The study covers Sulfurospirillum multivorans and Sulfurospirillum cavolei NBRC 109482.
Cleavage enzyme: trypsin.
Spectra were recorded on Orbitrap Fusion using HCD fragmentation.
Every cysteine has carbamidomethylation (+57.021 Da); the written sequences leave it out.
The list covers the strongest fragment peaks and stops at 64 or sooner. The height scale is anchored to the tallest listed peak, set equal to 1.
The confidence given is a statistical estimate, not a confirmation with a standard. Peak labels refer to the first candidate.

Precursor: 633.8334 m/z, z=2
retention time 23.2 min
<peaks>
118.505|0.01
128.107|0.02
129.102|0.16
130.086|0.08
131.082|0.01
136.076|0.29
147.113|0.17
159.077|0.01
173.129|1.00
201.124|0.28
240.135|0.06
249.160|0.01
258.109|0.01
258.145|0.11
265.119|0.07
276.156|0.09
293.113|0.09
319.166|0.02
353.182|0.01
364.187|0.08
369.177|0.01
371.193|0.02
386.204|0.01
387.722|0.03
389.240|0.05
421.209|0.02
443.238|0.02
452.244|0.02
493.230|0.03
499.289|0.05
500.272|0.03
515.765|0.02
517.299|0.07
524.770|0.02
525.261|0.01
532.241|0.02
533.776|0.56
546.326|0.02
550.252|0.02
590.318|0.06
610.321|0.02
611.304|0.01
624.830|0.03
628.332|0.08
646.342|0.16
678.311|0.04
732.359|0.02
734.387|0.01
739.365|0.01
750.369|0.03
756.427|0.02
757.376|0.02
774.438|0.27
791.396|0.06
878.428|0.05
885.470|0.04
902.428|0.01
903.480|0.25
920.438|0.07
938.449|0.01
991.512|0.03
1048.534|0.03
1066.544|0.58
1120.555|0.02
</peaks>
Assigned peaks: 147.113 y1; 276.156 y2; 389.240 y3; 517.299 y4; 646.342 y5; 774.438 y6; 387.722 y6 2+; 903.480 y7; 452.244 y7 2+; 1066.544 y8; 533.776 y8 2+; 590.318 y9 2+; 201.124 b2; 364.187 b3; 493.230 b4; 750.369 b6; 878.428 b7; 991.512 b8; 1120.555 b9; 129.102 y1-H2O; 130.086 y1-NH3; 258.145 y2-H2O; 499.289 y4-H2O; 500.272 y4-NH3; 628.332 y5-H2O; 756.427 y6-H2O; 885.470 y7-H2O; 443.238 y7-H2O 2+; 1048.534 y8-H2O; 524.770 y8-H2O 2+; 525.261 y8-NH3 2+; 732.359 b6-H2O; 173.129 a2; 624.830 precursor-H2O 2+; 258.109 int EQ; 265.119 int YE-CO; 293.113 int YE; 353.182 int EQL-H2O; 371.193 int EQL; 386.204 int KEQ; 421.209 int YEK; 550.252 int YEKE; 136.076 imm Y
Assignment: SIYEKEQLEK - 0.99
Mods: none | Precursor error: +1.5 ppm | Backbone bonds with an ion: 9 of 9 | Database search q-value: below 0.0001 | Protein match: Uncharacterized protein (SMUL_3239, A0AA86AP31) | Protein positions: 94-103 | Organism: Sulfurospirillum multivorans | Residues whose order the peaks leave open: none